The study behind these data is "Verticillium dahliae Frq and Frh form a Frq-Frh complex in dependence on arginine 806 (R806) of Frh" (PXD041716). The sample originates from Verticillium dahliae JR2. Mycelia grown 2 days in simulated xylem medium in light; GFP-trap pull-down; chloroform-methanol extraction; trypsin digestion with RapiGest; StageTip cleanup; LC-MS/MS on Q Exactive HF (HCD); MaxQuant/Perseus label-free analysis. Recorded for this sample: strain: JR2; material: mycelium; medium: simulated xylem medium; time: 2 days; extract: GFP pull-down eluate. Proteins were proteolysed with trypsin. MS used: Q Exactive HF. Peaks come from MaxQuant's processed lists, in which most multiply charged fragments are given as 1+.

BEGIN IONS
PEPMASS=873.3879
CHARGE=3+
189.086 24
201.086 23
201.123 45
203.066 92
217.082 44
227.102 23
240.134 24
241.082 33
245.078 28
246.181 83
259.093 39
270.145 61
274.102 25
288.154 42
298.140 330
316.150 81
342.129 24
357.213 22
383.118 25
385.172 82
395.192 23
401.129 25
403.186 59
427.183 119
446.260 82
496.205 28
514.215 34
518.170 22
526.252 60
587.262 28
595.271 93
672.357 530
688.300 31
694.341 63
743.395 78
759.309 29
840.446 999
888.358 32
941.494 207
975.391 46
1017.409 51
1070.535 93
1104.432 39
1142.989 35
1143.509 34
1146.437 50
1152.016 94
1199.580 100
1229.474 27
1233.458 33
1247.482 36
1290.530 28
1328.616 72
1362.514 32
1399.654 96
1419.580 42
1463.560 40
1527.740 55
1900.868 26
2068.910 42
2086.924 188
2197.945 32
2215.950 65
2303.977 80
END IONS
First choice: DSISEGEDEEKAEEETPAPEAEVK - near certain, 99%
Monoisotopic mass: 2617.1403 Da
Error: +0.6 ppm
Matched intensity: 84%
Source protein: Polyadenylate-binding protein (BJF96_g2953, A0AA45ANT7)
Protein positions: 379-402
Species: Verticillium dahliae
Residues whose order the peaks leave open: D1-S2, G6-E7, D8-E10, A21-E22, V23-K24
Peak identities:
- 189.086: int(SE-CO)
- 201.086: int(AE)
- 201.123: int(SI)
- 203.066: b2+
- 217.082: int(SE)
- 227.102: int(PE)
- 241.082: int(EE-H2O)
- 245.078: int(ED)
- 246.181: y2+
- 259.093: int(EE)
- 270.145: int(TPA)
- 274.102: int(SEG)
- 288.154: y5++
- 298.140: b3-H2O+
- 316.150: b3+
- 357.213: y3-H2O+
- 385.172: b4-H2O+
- 395.192: int(PAPE)
- 403.186: b4+
- 427.183: int(PEAE)
- 446.260: y4+
- 514.215: b5-H2O+
- 526.252: int(PEAEV)
- 595.271: int(PAPEAE)
- 672.357: y6+
- 743.395: y7+
- 840.446: y8+
- 941.494: y9+
- 1070.535: y10+
- 1142.989: y21-H2O++
- 1152.016: y21++
- 1199.580: y11+
- 1290.530: b12+
- 1328.616: y12+
- 1399.654: y13+
- 1419.580: b13+
- 1527.740: y14+
- 1900.868: y17+
- 2068.910: y19-H2O+
- 2086.924: y19+
- 2197.945: y20-H2O+
- 2215.950: y20+